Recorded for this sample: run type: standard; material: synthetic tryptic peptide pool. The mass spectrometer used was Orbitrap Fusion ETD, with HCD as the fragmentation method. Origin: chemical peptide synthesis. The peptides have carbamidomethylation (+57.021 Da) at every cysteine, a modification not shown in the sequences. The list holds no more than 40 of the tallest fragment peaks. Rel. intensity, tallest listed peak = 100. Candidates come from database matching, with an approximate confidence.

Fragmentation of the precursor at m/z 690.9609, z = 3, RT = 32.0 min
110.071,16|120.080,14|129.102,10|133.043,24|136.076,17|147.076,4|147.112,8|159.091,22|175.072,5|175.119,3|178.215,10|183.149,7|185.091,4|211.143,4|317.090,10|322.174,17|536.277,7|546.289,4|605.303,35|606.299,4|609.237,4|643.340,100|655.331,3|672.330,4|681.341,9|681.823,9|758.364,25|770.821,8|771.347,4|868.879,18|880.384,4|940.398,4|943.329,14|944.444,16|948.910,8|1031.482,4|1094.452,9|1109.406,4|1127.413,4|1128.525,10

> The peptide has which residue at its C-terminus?
Glutamate (E)

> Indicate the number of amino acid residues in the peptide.
17 residues long.

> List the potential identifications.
{"SSCPVHDCPSWDPERLE": "99%"}

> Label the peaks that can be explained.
{"643.340": "y5", "758.364": "y6", "133.043": "immonium C(cam)", "159.091": "immonium W", "868.879": "y14²⁺", "322.174": "y5²⁺", "110.071": "immonium H", "944.444": "y7", "943.329": "b8", "317.090": "b3-H2O", "1128.525": "y9", "948.910": "y15²⁺", "770.821": "y12²⁺", "175.072": "b2", "546.289": "y4", "147.076": "a2", "1031.482": "y8", "940.398": "y15-NH3²⁺", "1127.413": "b10", "1109.406": "b10-H2O", "609.237": "PVHDC internal", "185.091": "PS internal"}

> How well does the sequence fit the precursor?
Error +1.8 ppm vs. calculated m/z 690.9597.

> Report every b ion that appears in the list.
b2, b8 and b10.

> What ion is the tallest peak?
Identity of m/z 643.340: y5 - the last 5 residues (PERLE), charge 1+.

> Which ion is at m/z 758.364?
At m/z 758.364 the ion is y6, which denotes the last 6 residues (DPERLE), charge 1+.